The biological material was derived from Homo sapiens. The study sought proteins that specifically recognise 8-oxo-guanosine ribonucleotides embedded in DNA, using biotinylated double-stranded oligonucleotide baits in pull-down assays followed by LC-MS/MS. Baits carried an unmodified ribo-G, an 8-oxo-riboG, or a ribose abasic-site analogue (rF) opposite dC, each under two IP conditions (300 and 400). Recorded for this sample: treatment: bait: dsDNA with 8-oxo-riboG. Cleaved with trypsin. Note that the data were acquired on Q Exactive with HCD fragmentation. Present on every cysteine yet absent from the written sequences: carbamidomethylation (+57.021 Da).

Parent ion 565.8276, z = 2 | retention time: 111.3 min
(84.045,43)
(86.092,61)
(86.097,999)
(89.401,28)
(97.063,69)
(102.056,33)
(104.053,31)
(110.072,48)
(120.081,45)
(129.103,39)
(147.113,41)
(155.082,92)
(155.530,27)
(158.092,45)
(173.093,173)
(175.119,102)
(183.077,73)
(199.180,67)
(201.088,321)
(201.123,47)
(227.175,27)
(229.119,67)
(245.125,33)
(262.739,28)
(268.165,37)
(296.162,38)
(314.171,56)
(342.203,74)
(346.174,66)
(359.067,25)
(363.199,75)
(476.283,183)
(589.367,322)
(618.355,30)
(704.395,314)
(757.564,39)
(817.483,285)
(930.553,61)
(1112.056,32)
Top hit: EAILDIITSR
Chance of being right: 99%
Mods: none
Elemental formula: C49H87N13O17
Error: +5.6 ppm
Share of listed intensity explained: 82%
Bond coverage: 7 of 9
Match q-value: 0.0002
Protein: Annexin A6 (ANXA6, P08133)
Position in protein: 41-50
Taxon: Homo sapiens
Precursor neutral mass: 1129.641 Da
Fragment ions:
84.045 imm. E-H2O
86.097 imm. L/I
102.056 a1
158.092 y1-NH3
173.093 a2
175.119 y1
183.077 b2-H2O
199.180 int(IL-CO)
201.088 b2
201.123 int(LD-CO)
227.175 int(IL)
229.119 int(LD)
245.125 y2-NH3
296.162 b3-H2O
314.171 b3
342.203 int(ILD)
346.174 y3-NH3
363.199 y3
476.283 y4
589.367 y5
704.395 y6
817.483 y7